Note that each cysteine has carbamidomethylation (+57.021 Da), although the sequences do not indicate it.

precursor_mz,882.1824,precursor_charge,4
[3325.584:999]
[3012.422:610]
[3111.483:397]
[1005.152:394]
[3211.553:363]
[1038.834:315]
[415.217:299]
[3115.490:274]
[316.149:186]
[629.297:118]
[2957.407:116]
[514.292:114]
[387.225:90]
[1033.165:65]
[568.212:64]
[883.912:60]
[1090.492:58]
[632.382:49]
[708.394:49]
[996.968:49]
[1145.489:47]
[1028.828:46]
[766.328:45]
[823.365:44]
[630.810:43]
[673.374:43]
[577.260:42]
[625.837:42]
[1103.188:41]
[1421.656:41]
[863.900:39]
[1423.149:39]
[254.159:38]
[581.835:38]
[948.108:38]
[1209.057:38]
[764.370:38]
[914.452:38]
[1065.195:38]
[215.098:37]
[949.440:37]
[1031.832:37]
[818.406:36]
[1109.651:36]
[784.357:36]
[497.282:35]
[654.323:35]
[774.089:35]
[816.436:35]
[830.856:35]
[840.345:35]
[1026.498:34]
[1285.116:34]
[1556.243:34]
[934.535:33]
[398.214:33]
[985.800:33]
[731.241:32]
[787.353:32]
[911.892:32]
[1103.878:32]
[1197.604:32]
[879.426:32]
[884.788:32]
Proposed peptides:
1) TVDVVGLDTLVHVANGIYENCPNDEQHELFK (0.90)
Chemical formula: C154H237N41O52S
Calculated mass: 3524.6882 Da
Precursor mass error: +3.5 ppm
Bond coverage: 8 of 30
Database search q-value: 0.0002
Protein match: 3-hydroxyacyl-CoA dehydrogenase (SAMN05444388_102309, A0A1M5IZE1)
Protein positions: 253-283
Species: Flavobacterium johnsoniae
Neutral mass: 3524.700 Da
Identified fragments: 316.149 b3+; 387.225 a4+; 415.217 b4+; 514.292 b5+; 673.374 y5+; 911.892 y14++; 948.108 y24+++; 985.800 y25+++; 1421.656 y24++; 1556.243 y27++; 3012.422 y26+; 3111.483 y27+; 3325.584 y29+

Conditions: The sample under study is from Flavobacterium johnsoniae. Experimental condition: medium: CYE medium. For digestion, trypsin was used. Analysis was carried out on timsTOF Pro.